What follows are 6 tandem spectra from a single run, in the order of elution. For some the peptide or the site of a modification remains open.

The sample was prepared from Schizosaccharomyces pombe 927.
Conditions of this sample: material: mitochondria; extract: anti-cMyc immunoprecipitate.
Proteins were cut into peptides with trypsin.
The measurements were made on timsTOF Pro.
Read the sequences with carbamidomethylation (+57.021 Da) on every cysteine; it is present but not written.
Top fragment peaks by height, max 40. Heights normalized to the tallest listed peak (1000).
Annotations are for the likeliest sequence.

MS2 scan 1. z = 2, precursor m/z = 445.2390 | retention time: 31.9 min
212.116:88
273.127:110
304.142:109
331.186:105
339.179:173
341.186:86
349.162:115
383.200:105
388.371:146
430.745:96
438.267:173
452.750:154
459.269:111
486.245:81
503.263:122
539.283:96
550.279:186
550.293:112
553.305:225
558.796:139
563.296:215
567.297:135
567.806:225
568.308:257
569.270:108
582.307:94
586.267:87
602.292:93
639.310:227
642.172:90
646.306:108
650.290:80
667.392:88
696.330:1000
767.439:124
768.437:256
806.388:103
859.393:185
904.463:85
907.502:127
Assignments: nothing assigned
Proposed sequence: unidentified

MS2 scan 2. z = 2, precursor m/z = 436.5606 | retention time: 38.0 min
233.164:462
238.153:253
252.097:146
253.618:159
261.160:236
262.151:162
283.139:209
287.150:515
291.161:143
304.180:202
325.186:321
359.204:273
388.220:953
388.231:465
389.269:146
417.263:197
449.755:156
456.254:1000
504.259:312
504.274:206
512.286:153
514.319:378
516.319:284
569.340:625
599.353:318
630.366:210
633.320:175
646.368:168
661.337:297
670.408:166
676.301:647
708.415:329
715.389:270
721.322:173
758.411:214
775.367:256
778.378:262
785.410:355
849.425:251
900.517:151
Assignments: nothing assigned
Proposed sequence: not identified

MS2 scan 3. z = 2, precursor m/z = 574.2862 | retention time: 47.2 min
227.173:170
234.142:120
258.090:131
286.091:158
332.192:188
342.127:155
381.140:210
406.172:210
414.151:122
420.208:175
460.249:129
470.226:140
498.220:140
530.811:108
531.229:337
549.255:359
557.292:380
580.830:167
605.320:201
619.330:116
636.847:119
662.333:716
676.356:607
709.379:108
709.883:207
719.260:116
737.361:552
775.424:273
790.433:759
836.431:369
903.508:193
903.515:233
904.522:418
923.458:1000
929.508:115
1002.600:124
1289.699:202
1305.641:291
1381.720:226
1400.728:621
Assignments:
mz,ion
234.142,y2 +SK
619.330,y6
676.356,y7 +G
775.424,y8 +V
Proposed sequence: DEGAVGQGSLSK (70%)

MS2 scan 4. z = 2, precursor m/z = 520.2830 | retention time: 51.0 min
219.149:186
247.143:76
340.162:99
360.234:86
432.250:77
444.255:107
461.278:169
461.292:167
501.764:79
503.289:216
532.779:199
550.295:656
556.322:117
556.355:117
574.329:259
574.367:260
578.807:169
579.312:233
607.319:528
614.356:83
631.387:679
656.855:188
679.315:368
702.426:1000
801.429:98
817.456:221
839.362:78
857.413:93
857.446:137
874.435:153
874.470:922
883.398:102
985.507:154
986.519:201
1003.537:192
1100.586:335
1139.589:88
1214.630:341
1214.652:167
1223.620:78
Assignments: nothing assigned
Proposed sequence: no confident match

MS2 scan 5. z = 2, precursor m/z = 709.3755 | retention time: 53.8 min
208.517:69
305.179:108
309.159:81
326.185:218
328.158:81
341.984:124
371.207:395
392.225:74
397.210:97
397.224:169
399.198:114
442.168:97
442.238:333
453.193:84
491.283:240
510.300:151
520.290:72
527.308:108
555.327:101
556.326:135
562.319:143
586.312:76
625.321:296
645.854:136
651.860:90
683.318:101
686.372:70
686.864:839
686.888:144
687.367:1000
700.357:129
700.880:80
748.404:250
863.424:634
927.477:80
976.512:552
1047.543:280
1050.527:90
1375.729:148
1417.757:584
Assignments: nothing assigned
Proposed sequence: no reliable match

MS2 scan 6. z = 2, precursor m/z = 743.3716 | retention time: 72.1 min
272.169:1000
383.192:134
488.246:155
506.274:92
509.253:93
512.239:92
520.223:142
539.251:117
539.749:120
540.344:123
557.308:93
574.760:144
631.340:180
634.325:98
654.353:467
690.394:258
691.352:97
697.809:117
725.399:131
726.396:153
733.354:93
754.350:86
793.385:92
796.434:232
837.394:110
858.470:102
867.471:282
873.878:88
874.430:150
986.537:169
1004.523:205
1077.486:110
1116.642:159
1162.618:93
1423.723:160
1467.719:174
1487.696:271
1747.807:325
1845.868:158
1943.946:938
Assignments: nothing assigned
Proposed sequence: no reliable match